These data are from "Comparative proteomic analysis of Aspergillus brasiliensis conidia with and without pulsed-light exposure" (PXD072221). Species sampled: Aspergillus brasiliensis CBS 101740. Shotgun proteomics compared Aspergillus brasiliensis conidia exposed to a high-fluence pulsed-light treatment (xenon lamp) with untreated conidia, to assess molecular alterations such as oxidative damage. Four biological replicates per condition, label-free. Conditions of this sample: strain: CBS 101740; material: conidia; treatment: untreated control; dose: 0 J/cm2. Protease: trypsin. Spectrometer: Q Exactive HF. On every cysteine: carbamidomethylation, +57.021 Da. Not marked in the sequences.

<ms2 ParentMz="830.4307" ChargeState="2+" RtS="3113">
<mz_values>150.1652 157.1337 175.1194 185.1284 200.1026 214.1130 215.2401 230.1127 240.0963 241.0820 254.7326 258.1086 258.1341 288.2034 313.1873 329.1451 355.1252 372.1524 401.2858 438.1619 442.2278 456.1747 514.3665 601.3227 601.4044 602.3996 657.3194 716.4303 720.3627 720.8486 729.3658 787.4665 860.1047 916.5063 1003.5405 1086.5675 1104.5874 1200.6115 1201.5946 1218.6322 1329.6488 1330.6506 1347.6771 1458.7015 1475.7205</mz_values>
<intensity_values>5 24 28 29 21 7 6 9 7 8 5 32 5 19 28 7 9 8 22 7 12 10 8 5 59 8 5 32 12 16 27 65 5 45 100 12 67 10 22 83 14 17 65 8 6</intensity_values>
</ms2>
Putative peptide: LAQENTSEADSLLLR (prob. 99%)
Matched intensity: 89%
Cleavages seen: 13 of 14
Species: Aspergillus brasiliensis
Precursor neutral mass: 1658.847 Da
Peaks accounted for:
y1 175.1194
y2 288.2034
y3 401.2858
y4 514.3665
y5 601.4044
y6 716.4303
y7 787.4665
y8 916.5063
y9 1003.5405
y10 1104.5874
y11 1218.6322
y12 1347.6771
y13 1475.7205
b2 185.1284
b3 313.1873
b4 442.2278
b6 657.3194
y10-H2O 1086.5675
y11-H2O 1200.6115
y11-NH3 1201.5946
y12-H2O 1329.6488
y12-NH3 1330.6506
y13-NH3 1458.7015
y13-H2O++ 729.3658
a2 157.1337
int. AQ 200.1026
int. QE-CO 230.1127
int. QE-H2O 240.0963
int. QE 258.1086
int. AQE 329.1451
int. QEN 372.1524